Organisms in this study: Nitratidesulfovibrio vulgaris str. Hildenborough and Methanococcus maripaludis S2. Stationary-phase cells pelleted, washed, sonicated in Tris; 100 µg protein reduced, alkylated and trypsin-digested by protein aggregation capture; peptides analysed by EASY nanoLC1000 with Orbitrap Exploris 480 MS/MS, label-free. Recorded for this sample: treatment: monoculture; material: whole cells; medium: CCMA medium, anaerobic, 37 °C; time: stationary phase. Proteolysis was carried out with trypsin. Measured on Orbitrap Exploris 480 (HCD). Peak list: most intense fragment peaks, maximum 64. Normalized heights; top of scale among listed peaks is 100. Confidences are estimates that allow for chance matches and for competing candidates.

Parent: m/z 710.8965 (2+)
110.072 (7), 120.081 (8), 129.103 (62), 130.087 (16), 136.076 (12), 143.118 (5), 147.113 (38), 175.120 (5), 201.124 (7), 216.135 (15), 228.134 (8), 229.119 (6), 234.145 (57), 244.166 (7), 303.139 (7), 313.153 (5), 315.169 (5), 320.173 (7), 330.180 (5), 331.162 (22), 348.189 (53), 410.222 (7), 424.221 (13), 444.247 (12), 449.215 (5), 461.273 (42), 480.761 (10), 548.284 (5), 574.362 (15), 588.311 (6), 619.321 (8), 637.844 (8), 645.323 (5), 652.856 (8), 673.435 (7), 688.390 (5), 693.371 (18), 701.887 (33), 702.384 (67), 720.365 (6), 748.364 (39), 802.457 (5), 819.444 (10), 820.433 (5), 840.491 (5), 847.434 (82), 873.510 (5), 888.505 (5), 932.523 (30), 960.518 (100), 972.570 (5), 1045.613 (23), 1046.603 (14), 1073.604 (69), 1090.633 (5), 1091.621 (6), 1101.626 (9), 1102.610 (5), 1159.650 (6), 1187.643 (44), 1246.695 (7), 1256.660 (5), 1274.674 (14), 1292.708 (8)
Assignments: y1-18 = 129.103, y1-17 = 130.087, imm. Y = 136.076, y1 = 147.113, internal EV-28 = 201.124, y2-18 = 216.135, internal LN = 228.134, internal EV = 229.119, y2 = 234.145, internal LNS = 315.169, b2 = 320.173, y3-18 = 330.180, y3-17 = 331.162, y3 = 348.189, b7^2 = 424.221, y4-17 = 444.247, b3 = 449.215, y4 = 461.273, b8^2 = 480.761, b4 = 548.284, y5 = 574.362, b5 = 619.321, b11^2 = 637.844, precursor-18^2 = 701.887, precursor-17^2 = 702.384, a6 = 720.365, b6 = 748.364, a7 = 819.444, b7 = 847.434, y8 = 873.510, a8 = 932.523, b8 = 960.518, y9 = 972.570, a9 = 1045.613, b9 = 1073.604, y10 = 1101.626, a10 = 1159.650, b10 = 1187.643, b11-18 = 1256.660, b11 = 1274.674
ID: YREVAEVILNSK (99%)
Elemental formula: C63H105N17O20
Calculated monoisotopic mass: 1419.7722 Da
Organism: Methanococcus maripaludis